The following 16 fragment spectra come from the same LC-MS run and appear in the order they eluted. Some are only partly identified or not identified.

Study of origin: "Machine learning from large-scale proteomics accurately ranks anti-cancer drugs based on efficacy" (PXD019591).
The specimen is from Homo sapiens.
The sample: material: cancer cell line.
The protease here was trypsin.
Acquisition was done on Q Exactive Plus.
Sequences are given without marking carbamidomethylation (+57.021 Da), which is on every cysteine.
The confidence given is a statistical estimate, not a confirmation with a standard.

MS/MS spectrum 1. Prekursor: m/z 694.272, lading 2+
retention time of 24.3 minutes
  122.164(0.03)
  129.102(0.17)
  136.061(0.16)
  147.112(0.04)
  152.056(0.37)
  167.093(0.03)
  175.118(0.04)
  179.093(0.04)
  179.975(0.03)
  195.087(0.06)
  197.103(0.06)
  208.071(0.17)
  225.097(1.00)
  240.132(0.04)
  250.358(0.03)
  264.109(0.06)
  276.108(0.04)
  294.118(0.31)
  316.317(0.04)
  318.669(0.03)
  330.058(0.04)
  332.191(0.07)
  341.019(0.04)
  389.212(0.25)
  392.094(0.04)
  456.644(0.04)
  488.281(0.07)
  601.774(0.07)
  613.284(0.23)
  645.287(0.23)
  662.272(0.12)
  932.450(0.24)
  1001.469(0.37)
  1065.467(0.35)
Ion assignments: 129.102 (y1-H2O), 147.112 (y1), 197.103 (a2), 225.097 (b2), 294.118 (b3-H3PO4), 332.191 (y3), 389.212 (y4), 392.094 (b3), 488.281 (y5), 645.287 (precursor-H3PO4²⁺), 662.272 (precursor-CH4SO²⁺), 932.450 (y9-CH4SO), 1065.467 (y10-H3PO4)
Assignment: SHS[Phospho]METM[Oxidation]VGGQK (confidence 65%); else SHS[Phospho]M[Oxidation]ETMVGGQK (confidence 30%)
Too few site-determining ions to place the modification firmly.
From protein: Rap1 GTPase-activating protein 2 (RAP1GAP2, Q684P5)

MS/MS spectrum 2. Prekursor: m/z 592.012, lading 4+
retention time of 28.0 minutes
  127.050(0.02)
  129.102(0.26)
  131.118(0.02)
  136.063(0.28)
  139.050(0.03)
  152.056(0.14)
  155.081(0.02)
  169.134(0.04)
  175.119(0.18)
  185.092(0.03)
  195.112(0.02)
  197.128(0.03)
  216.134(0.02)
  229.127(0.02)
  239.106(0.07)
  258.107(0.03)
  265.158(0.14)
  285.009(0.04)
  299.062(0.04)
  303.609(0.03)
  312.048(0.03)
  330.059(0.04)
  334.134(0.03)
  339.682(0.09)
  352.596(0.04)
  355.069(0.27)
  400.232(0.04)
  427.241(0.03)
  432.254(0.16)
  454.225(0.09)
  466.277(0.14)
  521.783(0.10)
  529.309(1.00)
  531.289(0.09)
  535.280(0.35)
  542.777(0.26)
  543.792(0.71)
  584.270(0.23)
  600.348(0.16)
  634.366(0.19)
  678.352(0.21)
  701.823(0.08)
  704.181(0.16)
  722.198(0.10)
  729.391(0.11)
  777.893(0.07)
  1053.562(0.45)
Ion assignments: 175.119 (y1), 229.127 (y2-NH3), 265.158 (y5²⁺), 432.254 (y4), 529.309 (y5), 600.348 (y6), 722.198 (b6-H2O), 729.391 (y7), 777.893 (y15²⁺), 1053.562 (y10)
Assignment: HT[Phospho]SCSSAGNDSKPVQEAPSVAR (confidence 35%); else HTS[Phospho]CSSAGNDSKPVQEAPSVAR (confidence 25%); else HTSCS[Phospho]SAGNDSKPVQEAPSVAR (confidence 15%); else HTSCSS[Phospho]AGNDSKPVQEAPSVAR (confidence 10%)
Too few site-determining ions to place the modification firmly.
From protein: Stromal interaction molecule 2 (STIM2, Q9P246)

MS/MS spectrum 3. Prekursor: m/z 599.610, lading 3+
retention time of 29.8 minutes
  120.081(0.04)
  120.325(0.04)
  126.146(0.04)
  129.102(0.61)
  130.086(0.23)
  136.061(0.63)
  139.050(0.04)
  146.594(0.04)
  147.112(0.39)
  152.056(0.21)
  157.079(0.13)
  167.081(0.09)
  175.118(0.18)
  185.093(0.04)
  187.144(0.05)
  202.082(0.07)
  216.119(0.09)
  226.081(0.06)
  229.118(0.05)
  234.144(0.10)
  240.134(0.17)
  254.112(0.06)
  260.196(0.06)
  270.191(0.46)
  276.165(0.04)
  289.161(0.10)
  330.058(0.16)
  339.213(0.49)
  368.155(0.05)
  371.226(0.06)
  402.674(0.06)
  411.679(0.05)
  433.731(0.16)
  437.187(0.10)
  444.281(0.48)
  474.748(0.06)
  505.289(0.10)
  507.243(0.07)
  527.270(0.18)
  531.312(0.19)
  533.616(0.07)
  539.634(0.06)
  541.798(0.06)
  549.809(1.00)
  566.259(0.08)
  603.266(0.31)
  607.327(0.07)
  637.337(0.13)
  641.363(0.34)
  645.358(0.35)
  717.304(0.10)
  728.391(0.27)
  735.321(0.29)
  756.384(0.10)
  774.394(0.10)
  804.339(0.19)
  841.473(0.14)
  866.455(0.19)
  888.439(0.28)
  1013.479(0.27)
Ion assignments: 129.102 (y1-H2O), 130.086 (y1-NH3), 147.112 (y1), 167.081 (internal PS-H2O), 185.093 (internal PS), 202.082 (internal SN), 260.196 (y2), 270.191 (b2), 339.213 (b3-H3PO4), 402.674 (b7-H2O²⁺), 411.679 (b7²⁺), 437.187 (b3), 444.281 (y4), 531.312 (y5), 603.266 (b5-H2O), 637.337 (b6-H3PO4), 645.358 (y6), 717.304 (b6-H2O), 735.321 (b6), 756.384 (y7-H2O), 774.394 (y7), 804.339 (b7-H2O), 888.439 (y8)
Assignment: RLS[Phospho]PSNSSNENSPSIK (confidence 99%)
Mods: phosphorylation on S3
From protein: Eomesodermin homolog (EOMES, O95936)

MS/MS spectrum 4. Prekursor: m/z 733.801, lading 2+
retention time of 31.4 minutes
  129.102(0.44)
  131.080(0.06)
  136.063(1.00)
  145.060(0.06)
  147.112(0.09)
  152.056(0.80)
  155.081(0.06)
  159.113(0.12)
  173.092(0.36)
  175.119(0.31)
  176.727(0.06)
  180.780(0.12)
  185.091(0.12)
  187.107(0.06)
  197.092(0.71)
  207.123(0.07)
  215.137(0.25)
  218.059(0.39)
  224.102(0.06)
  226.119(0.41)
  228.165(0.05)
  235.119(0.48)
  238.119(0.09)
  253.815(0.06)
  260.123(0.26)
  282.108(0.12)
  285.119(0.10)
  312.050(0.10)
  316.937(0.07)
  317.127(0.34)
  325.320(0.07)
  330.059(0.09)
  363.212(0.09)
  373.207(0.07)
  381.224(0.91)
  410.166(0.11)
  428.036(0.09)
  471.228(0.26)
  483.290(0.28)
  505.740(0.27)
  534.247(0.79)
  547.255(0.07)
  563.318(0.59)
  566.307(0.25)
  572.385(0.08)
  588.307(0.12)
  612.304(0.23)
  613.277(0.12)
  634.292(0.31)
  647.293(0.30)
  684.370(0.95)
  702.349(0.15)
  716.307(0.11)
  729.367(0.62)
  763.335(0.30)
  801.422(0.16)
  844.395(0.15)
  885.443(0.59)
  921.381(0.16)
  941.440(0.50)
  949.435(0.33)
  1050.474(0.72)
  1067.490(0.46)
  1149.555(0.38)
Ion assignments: 129.102 (y1-H2O), 147.112 (y1), 187.107 (a2), 197.092 (b2-H2O), 363.212 (y3-H2O), 381.224 (y3), 471.228 (y8²⁺), 505.740 (y9-H3PO4²⁺), 534.247 (y10-H3PO4²⁺), 566.307 (y5), 613.277 (y12-H3PO4²⁺), 729.367 (y6), 844.395 (y7), 941.440 (y8), 1067.490 (y10-H3PO4)
Assignment: [Acetyl]-TASGS[Phospho]PDYGQPHK (confidence 99%)
Mods: acetylation on the N-terminus and phosphorylation on S5
From protein: Friend leukemia integration 1 transcription factor (FLI1, Q01543)

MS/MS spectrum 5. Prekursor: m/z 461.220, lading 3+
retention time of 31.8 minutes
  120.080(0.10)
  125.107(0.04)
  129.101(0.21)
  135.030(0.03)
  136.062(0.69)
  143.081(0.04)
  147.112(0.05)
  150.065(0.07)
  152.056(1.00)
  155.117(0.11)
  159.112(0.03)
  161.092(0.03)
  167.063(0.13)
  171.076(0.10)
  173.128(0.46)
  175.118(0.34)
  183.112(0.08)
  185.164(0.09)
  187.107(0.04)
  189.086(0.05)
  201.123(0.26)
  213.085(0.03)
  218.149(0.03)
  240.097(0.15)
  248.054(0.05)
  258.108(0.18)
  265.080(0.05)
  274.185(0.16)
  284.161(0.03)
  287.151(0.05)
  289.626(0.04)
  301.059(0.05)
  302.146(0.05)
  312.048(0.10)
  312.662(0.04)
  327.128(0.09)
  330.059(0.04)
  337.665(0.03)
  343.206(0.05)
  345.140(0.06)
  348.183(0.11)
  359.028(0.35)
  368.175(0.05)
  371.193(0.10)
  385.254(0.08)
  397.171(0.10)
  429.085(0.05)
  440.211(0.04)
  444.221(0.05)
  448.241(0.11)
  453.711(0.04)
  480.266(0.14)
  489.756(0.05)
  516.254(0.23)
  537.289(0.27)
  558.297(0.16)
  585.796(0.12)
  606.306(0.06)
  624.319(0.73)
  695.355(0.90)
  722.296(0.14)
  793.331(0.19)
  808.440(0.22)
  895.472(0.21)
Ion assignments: 161.092 (internal ST-CO), 171.076 (internal ST-H2O), 173.128 (a2), 175.118 (y1), 183.112 (b2-H2O), 189.086 (internal ST), 201.123 (b2), 274.185 (y2), 289.626 (y4²⁺), 312.662 (y6-H3PO4²⁺), 343.206 (y3-H3PO4), 348.183 (y7-H3PO4²⁺), 371.193 (b4-H2O), 397.171 (y7²⁺), 448.241 (y9-H3PO4²⁺), 453.711 (y8²⁺), 480.266 (y4-H3PO4), 537.289 (y5-H3PO4), 585.796 (y12-H3PO4²⁺), 624.319 (y6-H3PO4), 695.355 (y7-H3PO4), 722.296 (y6), 793.331 (y7), 808.440 (y8-H3PO4), 895.472 (y9-H3PO4)
Assignment: LSSTSLASGHS[Phospho]VR (confidence 99%)
Mods: phosphorylation on S11
From protein: Serine/threonine-protein kinase D2 (PRKD2, Q9BZL6)

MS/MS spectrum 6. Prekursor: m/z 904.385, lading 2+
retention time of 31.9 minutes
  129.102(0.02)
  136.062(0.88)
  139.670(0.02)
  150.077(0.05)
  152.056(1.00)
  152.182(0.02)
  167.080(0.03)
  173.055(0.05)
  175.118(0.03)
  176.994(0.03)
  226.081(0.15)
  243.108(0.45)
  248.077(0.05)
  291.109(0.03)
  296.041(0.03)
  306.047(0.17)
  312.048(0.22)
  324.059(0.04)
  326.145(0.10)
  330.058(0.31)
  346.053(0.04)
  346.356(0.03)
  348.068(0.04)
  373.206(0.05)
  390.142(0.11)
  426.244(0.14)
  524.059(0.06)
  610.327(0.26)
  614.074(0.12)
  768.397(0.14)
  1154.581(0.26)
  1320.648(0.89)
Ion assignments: 175.118 (y1), 226.081 (b2-NH3), 243.108 (b2), 326.145 (b3-CH4SO), 390.142 (b3), 426.244 (y4), 610.327 (y6), 768.397 (y8), 1154.581 (y12), 1320.648 (y14-H3PO4)
Assignment: NQM[Oxidation]PS[Phospho]PTSTGTPSPGPR (confidence 90%)
Mods: oxidation on M3 and phosphorylation on S5
From protein: Receptor-interacting serine/threonine-protein kinase 3 (RIPK3, Q9Y572)

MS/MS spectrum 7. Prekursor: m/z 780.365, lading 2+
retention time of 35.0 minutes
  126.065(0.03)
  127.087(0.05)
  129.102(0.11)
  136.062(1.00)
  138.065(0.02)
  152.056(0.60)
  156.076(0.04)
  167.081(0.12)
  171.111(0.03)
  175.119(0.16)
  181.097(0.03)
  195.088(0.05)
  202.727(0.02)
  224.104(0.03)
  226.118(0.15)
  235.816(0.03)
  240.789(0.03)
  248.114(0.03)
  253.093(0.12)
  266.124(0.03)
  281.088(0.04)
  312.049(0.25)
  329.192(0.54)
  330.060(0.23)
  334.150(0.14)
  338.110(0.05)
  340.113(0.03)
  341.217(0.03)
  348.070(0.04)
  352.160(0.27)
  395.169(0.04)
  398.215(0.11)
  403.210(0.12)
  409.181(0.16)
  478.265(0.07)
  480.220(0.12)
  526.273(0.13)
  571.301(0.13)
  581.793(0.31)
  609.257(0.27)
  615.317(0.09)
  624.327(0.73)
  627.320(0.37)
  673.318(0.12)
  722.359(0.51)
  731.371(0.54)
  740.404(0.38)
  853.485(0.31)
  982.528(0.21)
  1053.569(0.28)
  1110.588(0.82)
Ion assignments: 175.119 (y1), 195.088 (internal HG), 253.093 (internal DH), 266.124 (internal HGA), 329.192 (y3), 334.150 (b3-H2O), 352.160 (b3), 395.169 (internal HGAE), 398.215 (y4-H3PO4), 409.181 (b4), 480.220 (b5), 526.273 (y5-H3PO4), 609.257 (b6), 624.327 (y12-H3PO4²⁺), 627.320 (y6-H3PO4), 673.318 (y12²⁺), 731.371 (precursor-H3PO4²⁺), 740.404 (y7-H3PO4), 853.485 (y8-H3PO4), 982.528 (y9-H3PO4), 1053.569 (y10-H3PO4), 1110.588 (y11-H3PO4)
Assignment: VDHGAEIITQS[Phospho]PGR (confidence 98%)
Mods: phosphorylation on S11
From protein: Microtubule-associated protein 2 (MAP2, P11137)

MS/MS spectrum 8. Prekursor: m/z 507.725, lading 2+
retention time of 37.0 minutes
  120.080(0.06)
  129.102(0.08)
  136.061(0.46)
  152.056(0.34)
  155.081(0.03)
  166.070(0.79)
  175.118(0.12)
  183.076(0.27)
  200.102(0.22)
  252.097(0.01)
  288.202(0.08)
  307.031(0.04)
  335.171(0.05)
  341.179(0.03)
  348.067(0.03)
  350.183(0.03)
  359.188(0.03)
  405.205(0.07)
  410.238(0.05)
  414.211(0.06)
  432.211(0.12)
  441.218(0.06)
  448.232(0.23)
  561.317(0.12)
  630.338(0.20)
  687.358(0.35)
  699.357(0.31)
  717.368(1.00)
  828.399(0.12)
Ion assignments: 175.118 (y1), 183.076 (b2-NH3), 200.102 (b2), 288.202 (y2), 359.188 (y6-H3PO4²⁺), 448.232 (y3), 561.317 (y4), 630.338 (y5-H3PO4), 717.368 (y6-H3PO4)
Assignment: AQSS[Phospho]LCLR (confidence 90%); else AQS[Phospho]SLCLR (confidence 5%)
Too few site-determining ions to place the modification firmly.
Mods: phosphorylation on S4
From protein: Coiled-coil domain-containing protein 88B (CCDC88B, A6NC98)

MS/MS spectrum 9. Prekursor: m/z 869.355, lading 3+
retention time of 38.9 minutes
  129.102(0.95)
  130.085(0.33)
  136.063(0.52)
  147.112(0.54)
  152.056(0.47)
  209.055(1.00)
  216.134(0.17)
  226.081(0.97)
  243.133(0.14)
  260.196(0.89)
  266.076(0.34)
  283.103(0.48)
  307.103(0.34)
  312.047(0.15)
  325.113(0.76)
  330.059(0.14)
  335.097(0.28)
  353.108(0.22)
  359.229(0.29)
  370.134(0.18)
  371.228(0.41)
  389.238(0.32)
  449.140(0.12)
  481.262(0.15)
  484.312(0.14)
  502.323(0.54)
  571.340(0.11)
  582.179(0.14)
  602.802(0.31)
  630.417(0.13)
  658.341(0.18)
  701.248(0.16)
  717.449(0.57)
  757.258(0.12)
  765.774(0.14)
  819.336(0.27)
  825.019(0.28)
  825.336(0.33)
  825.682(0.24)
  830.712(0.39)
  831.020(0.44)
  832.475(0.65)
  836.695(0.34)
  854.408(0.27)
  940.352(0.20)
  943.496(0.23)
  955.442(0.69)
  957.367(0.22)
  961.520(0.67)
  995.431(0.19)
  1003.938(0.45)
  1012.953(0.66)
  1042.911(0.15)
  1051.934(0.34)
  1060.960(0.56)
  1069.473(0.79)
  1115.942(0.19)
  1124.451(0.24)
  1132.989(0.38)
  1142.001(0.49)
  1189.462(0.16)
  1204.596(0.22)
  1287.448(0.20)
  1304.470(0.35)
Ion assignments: 129.102 (y1-H2O), 130.085 (y1-NH3), 147.112 (y1), 209.055 (b2-NH3), 216.134 (internal SK), 226.081 (b2), 243.133 (internal IE), 260.196 (y2), 266.076 (b3-NH3), 283.103 (b3), 353.108 (b4-NH3), 359.229 (y6²⁺), 370.134 (b4), 371.228 (y3-H2O), 389.238 (y3), 481.262 (y8²⁺), 484.312 (y4-H2O), 502.323 (y4), 582.179 (b6-NH3), 602.802 (y10²⁺), 630.417 (y5), 717.449 (y6), 832.475 (y7), 836.695 (precursor-H3PO4³⁺), 854.408 (y14-H3PO4²⁺), 955.442 (y16-H3PO4²⁺), 957.367 (b9), 961.520 (y8), 995.431 (y16-H2O²⁺), 1012.953 (y17-H3PO4²⁺), 1142.001 (y20-H3PO4²⁺), 1204.596 (y10), 1304.470 (b12-H3PO4)
Assignment: [Gln->pyro-Glu]-QNGSNDSDRYS[Phospho]DNEEDSKIELK (confidence 98%)
Mods: cyclisation to pyroglutamate on the N-terminus and phosphorylation on S11
From protein: Lamina-associated polypeptide 2, isoforms beta/gamma (TMPO, P42167)

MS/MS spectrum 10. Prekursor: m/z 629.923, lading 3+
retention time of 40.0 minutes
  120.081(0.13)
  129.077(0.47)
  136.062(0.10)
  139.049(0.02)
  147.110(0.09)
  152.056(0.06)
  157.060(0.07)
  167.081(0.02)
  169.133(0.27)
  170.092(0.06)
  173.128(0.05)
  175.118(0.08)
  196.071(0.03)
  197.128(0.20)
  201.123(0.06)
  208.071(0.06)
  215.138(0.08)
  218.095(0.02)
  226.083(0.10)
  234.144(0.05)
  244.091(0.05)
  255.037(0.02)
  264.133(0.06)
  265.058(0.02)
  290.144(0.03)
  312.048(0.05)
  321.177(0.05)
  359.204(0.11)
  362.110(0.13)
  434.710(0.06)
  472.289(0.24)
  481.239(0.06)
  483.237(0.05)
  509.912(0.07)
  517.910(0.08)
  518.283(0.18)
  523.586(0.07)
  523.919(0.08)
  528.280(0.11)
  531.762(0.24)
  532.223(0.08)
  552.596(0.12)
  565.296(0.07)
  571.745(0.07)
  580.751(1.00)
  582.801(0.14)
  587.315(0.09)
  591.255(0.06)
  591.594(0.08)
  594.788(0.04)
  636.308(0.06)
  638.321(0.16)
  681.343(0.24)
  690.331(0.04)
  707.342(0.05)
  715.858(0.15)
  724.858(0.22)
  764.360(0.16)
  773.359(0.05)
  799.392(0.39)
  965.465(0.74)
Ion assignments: 120.081 (immonium F), 147.110 (y1), 157.060 (b2-H3PO4), 234.144 (y2), 244.091 (b3-H3PO4), 255.037 (b2), 321.177 (y3), 518.283 (y9²⁺), 565.296 (y5), 582.801 (y10²⁺), 638.321 (y11-NH3²⁺), 681.343 (y12-H3PO4²⁺), 724.858 (y13-H3PO4²⁺)
Assignment: S[Phospho]SSSS[Phospho]QESLNRPFSSK (confidence 55%); else SS[Phospho]SSS[Phospho]QESLNRPFSSK (confidence 35%)
Too few site-determining ions to place the modification firmly.
From protein: CLIP-associating protein 2 (CLASP2, O75122)

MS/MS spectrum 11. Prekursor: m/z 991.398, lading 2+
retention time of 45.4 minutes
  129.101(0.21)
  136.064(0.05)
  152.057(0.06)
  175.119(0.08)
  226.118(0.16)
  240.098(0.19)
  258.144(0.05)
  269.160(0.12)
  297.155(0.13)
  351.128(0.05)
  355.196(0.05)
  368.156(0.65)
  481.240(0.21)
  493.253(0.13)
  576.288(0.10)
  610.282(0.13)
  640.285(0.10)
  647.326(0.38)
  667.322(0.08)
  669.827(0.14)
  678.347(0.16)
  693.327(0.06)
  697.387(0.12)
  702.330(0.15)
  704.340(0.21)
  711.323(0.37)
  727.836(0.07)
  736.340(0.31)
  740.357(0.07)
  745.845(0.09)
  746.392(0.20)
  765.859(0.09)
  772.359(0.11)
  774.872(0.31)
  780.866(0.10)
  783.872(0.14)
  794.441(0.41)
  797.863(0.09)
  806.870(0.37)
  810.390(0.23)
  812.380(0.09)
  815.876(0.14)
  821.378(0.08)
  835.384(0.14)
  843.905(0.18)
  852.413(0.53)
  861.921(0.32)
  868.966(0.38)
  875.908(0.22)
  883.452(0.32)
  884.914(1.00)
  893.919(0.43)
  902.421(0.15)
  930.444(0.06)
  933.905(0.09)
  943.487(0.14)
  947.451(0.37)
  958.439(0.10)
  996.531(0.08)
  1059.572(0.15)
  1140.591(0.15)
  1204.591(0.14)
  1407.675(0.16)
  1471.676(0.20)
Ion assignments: 129.101 (a2), 175.119 (y1), 226.118 (b3-H3PO4), 297.155 (b4-H3PO4), 493.253 (y4), 576.288 (y5-CH4SO), 640.285 (y5), 647.326 (y6-CH4SO), 667.322 (y12²⁺), 711.323 (y6), 746.392 (y7-CH4SO), 780.866 (y15-H3PO4²⁺), 810.390 (y7), 883.452 (y8-CH4SO), 947.451 (y8), 996.531 (y9-CH4SO), 1140.591 (y11-CH4SO), 1204.591 (y11)
Assignment: VGS[Phospho]ASS[Phospho]EGSIHVAM[Oxidation]GNFR (confidence 60%); else VGS[Phospho]AS[Phospho]SEGSIHVAM[Oxidation]GNFR (confidence 35%)
Too few site-determining ions to place the modification firmly.
From protein: RAS protein activator like-3 (RASAL3, Q86YV0)

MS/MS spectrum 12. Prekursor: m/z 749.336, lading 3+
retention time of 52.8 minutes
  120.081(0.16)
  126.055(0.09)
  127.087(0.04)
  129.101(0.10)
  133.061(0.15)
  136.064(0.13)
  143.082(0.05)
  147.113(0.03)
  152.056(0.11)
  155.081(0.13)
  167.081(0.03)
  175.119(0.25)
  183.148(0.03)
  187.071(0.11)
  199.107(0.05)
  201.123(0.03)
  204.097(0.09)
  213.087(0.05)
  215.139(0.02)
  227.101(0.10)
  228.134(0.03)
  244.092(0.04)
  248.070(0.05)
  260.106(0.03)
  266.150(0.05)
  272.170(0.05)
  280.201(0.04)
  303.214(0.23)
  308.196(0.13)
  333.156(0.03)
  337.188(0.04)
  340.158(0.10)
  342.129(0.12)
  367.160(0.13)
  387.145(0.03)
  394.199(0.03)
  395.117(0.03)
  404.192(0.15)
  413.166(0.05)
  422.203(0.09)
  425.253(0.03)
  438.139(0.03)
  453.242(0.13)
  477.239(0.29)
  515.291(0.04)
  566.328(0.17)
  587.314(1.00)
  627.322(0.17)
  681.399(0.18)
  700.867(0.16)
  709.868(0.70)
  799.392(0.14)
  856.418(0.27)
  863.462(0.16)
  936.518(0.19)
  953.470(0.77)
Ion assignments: 127.087 (internal PG-CO), 143.082 (b2), 155.081 (internal PG), 175.119 (y1), 187.071 (internal GE), 201.123 (internal SL), 213.087 (internal PD), 244.092 (internal EN), 340.158 (b4-H3PO4), 367.160 (internal PGPD), 438.139 (b4), 453.242 (b5-H3PO4), 477.239 (y9²⁺), 566.328 (b6-H3PO4), 587.314 (y5), 799.392 (y7), 856.418 (y8), 953.470 (y9)
Assignment: AAS[Phospho]QILENGEEAPGPDPSLDR (confidence 90%)
Mods: phosphorylation on S3
From protein: Synaptotagmin-like protein 1 (SYTL1, Q8IYJ3)

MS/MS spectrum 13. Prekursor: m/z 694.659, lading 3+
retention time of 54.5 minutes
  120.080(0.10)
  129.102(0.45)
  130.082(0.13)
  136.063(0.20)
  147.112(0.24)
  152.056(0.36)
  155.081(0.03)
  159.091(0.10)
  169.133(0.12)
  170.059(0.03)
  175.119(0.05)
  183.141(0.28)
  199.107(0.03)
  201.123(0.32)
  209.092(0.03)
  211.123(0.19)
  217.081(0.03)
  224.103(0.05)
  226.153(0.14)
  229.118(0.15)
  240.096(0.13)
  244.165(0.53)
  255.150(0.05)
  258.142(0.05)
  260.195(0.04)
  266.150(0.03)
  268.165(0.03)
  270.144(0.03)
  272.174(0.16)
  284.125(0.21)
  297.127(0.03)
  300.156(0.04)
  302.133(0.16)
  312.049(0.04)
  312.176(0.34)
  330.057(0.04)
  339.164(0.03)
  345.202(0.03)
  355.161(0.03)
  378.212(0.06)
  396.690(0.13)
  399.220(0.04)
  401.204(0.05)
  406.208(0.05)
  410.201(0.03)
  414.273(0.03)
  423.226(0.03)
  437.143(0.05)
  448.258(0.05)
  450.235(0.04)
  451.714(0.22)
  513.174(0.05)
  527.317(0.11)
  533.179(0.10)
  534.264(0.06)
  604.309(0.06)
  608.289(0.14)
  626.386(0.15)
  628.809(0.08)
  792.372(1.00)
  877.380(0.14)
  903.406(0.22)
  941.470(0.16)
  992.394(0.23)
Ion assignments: 129.102 (y1-H2O), 147.112 (y1), 201.123 (a2), 229.118 (b2), 260.195 (y2), 268.165 (internal PGI), 396.690 (y7²⁺), 399.220 (internal PLTS), 448.258 (y4), 451.714 (y8-H2O²⁺), 533.179 (internal PSCGM), 608.289 (y5), 628.809 (y12-H3PO4²⁺), 792.372 (y7), 903.406 (y8-NH3)
Assignment: EVTPLTSS[Phospho]PGIQPSCGMIK (confidence 80%)

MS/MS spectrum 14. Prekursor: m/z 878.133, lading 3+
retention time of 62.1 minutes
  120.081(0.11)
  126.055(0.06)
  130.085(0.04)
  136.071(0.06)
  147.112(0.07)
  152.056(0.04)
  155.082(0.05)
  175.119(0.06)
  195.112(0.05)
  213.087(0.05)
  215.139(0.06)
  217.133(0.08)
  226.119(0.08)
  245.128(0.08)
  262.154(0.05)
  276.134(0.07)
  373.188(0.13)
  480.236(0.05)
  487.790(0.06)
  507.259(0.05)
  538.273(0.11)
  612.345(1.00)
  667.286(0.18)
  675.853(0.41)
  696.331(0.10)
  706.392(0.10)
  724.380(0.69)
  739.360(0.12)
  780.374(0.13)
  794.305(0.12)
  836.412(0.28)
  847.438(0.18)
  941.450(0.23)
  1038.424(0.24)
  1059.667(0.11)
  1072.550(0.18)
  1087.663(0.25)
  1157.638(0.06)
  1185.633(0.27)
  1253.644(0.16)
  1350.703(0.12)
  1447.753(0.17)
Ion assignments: 155.082 (internal PG), 175.119 (y1), 195.112 (internal PP), 213.087 (internal DP), 215.139 (internal LT), 226.119 (internal QP), 480.236 (b8²⁺), 487.790 (b9-H3PO4²⁺), 538.273 (b5-H3PO4), 612.345 (y6), 675.853 (y14²⁺), 724.380 (y15²⁺), 941.450 (b8-H2O), 1072.550 (b9), 1087.663 (b10-H3PO4), 1157.638 (a10), 1185.633 (b10), 1253.644 (y13), 1350.703 (y14), 1447.753 (y15)
Assignment: SRQPS[Phospho]PLLLLPPPAGLTSDPGPSVR (confidence 65%); else S[Phospho]RQPSPLLLLPPPAGLTSDPGPSVR (confidence 20%)
Too few site-determining ions to place the modification firmly.
From protein: Protein capicua homolog (CIC, Q96RK0)

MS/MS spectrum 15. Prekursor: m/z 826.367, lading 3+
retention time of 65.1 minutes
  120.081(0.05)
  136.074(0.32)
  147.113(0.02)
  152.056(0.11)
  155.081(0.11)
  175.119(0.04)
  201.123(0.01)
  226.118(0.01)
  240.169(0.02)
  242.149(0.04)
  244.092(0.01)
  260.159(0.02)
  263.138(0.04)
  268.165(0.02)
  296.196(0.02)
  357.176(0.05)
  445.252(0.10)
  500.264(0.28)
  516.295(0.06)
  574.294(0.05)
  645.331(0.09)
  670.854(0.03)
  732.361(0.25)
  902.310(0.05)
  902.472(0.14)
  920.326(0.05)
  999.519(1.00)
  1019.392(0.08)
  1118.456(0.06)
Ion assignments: 120.081 (immonium F), 136.074 (immonium Y), 155.081 (internal PG), 175.119 (y1), 201.123 (internal IS), 263.138 (internal VY), 268.165 (internal PGI), 445.252 (y4), 500.264 (y10²⁺), 574.294 (y5), 645.331 (y6), 732.361 (y7), 902.472 (y9), 920.326 (b8-H3PO4), 999.519 (y10), 1019.392 (b9-H3PO4), 1118.456 (b10-H3PO4)
Assignment: DFSDEEQS[Phospho]VVYVPGISAEGNVR (confidence 45%); else DFS[Phospho]DEEQSVVYVPGISAEGNVR (confidence 40%); else DFSDEEQSVVY[Phospho]VPGISAEGNVR (confidence 5%)
Too few site-determining ions to place the modification firmly.
From protein: Protein hinderin (KIAA1328, Q86T90)

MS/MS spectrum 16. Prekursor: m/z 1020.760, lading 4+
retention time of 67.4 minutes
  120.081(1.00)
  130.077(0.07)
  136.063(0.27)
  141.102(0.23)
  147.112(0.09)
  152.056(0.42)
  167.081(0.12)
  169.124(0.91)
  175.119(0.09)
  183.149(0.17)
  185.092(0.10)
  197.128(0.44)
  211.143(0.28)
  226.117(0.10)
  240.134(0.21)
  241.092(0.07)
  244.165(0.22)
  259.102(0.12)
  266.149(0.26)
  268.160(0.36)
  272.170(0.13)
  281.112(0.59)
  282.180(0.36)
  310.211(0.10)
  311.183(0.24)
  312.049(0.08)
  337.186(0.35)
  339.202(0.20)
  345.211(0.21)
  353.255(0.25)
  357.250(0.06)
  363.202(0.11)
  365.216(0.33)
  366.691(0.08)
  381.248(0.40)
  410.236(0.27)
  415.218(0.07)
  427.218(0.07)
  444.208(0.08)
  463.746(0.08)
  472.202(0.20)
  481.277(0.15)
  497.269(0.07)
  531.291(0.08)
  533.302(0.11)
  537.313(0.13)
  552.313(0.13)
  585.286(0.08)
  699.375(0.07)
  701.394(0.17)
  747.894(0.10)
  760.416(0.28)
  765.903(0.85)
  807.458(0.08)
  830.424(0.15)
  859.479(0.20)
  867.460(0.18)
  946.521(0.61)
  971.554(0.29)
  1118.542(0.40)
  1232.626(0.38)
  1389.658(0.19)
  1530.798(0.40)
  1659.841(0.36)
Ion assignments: 120.081 (immonium F), 147.112 (y1), 240.134 (internal APA), 244.165 (y2), 266.149 (internal PPA), 337.186 (internal PAPA), 345.211 (y3), 363.202 (internal PPPA), 365.216 (internal PAPV), 444.208 (b4), 472.202 (internal PSTGE), 531.291 (internal PPPAPA), 585.286 (internal PSTGEL), 760.416 (y7), 765.903 (y15²⁺), 859.479 (y8), 946.521 (y9), 1118.542 (b9), 1389.658 (b12-H3PO4), 1530.798 (y15)
Assignment: KAEDLDFWLSTT[Phospho]PPPAPAPAPAPVPSTGELSVNTVTTPK (confidence 50%); else KAEDLDFWLS[Phospho]TTPPPAPAPAPAPVPSTGELSVNTVTTPK (confidence 25%); else KAEDLDFWLST[Phospho]TPPPAPAPAPAPVPSTGELSVNTVTTPK (confidence 15%)
Too few site-determining ions to place the modification firmly.
From protein: Isoform 5 of AP-3 complex subunit delta-1 (AP3D1, O14617-5)